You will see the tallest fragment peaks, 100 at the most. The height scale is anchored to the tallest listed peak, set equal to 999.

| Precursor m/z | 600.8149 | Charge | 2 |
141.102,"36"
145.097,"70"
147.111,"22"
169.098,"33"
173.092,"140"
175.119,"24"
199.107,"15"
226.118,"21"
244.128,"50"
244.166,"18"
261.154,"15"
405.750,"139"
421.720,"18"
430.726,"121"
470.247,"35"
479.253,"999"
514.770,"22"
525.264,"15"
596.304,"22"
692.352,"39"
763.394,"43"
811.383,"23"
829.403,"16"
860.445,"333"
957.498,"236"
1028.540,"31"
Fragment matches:
| m/z | ion |
|---|---|
| 147.111 | y1 +K |
| 261.154 | y2 +N |
| 692.352 | y7 |
| 763.394 | y8 +A |
| 860.445 | y9 +P |
| 430.726 | y9 2+ |
| 957.498 | y10 +P |
| 479.253 | y10 2+ |
| 1028.540 | y11 +A |
| 514.770 | y11 2+ |
| 173.092 | b2 +TA |
| 244.128 | b3 +A |
| 596.304 | b7 |
| 421.720 | y9-H2O 2+ |
| 470.247 | y10-H2O 2+ |
| 226.118 | b3-H2O |
| 145.097 | a2 |
| 141.102 | int AP-CO |
| 169.098 | int AP |
| 525.264 | int PPASTA |
Top hit: TAAPPASTAATNK, 99%
Formula: C50H85N15O19; Monoisotopic mass: 1199.6146 Da; Cleavages seen: 8 of 12; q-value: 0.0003

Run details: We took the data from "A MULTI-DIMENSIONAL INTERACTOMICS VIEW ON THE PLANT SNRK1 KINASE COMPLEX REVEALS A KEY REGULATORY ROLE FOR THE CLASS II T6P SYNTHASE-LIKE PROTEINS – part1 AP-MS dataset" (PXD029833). The sample is from Arabidopsis thaliana. The digest was prepared with trypsin.